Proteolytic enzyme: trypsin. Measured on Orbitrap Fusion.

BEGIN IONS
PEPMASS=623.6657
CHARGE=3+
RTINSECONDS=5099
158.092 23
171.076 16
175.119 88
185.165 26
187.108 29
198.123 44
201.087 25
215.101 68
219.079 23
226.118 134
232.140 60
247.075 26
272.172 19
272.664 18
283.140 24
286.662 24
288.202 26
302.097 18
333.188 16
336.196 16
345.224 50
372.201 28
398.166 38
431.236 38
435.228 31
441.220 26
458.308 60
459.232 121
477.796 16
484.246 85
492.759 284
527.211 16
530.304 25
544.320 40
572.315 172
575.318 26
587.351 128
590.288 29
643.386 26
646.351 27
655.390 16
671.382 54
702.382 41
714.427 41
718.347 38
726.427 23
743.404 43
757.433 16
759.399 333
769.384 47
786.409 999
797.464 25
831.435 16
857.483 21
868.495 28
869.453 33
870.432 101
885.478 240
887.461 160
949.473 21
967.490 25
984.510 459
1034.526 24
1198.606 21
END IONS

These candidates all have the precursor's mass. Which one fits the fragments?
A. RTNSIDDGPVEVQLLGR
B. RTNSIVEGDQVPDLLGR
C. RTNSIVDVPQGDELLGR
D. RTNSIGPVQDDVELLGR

Answer: C

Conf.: almost certain, 99%
Peaks accounted for: y1 (175.119); y2 (232.140); y3 (345.224); y4 (458.308); y5 (587.351); y6 (702.382); y7 (759.399); y8 (887.461); y9 (984.510); y9^2 (492.759); y11 (1198.606); b3 (372.201); b4 (459.232); b5 (572.315); b5^2 (286.662); b6 (671.382); b6^2 (336.196); b7 (786.409); b8 (885.478); y1-NH3 (158.092); y8-H2O (869.453); y8-NH3 (870.432); y8-H2O^2 (435.228); y9-NH3 (967.490); y9-NH3^2 (484.246); b4-H2O (441.220); b7-NH3 (769.384); a4 (431.236); a5 (544.320); a6 (643.386); a8 (857.483); int. VD-CO (187.108); int. PQ-CO (198.123); int. VD (215.101); int. PQ (226.118); int. PQG (283.140); int. GDE (302.097); int. PQGD (398.166); int. PQGDE (527.211)